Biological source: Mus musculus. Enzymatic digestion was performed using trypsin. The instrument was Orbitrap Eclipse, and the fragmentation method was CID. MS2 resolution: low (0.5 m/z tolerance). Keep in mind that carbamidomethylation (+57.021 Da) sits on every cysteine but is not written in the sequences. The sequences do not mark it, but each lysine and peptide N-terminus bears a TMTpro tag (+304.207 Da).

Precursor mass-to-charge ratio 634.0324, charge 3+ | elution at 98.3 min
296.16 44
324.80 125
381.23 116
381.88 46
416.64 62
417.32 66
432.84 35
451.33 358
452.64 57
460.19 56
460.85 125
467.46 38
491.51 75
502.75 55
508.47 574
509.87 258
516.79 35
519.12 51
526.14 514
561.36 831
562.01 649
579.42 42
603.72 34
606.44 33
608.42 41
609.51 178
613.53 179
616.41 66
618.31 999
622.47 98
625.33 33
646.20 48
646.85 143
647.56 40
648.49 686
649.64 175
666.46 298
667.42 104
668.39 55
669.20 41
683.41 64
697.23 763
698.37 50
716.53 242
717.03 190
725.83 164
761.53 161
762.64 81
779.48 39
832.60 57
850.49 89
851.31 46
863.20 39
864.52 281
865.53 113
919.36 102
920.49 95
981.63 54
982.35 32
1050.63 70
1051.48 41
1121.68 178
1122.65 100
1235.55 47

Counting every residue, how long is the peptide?
The peptide is 12 residues long.

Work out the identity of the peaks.
y1 451.33
y2 508.47
y7-18(2+) 509.87
b6-18(2+) 516.79
b6(2+) 526.14
b7(2+) 561.36
y3 609.51
b8(2+) 618.31
b9(2+) 646.85
y4-18 648.49
y4-18 iso1 649.64
y4 666.46
y4 iso1 667.42
b10(2+) 697.23
b11-18(2+) 716.53
b11(2+) 725.83
y5-18 761.53
y5-18 iso1 762.64
y5 779.48
y6-18 832.60
y6 850.49
y6 iso1 851.31
b5 864.52
b5 iso1 865.53
b6 1050.63
b6 iso1 1051.48
b7 1121.68
b7 iso1 1122.65

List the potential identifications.
AYEPVWAIGTGK
How sure: 99%

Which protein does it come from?
Triosephosphate isomerase (Tpi1, P17751), residues 164 to 175.

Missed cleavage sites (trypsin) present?
No, none.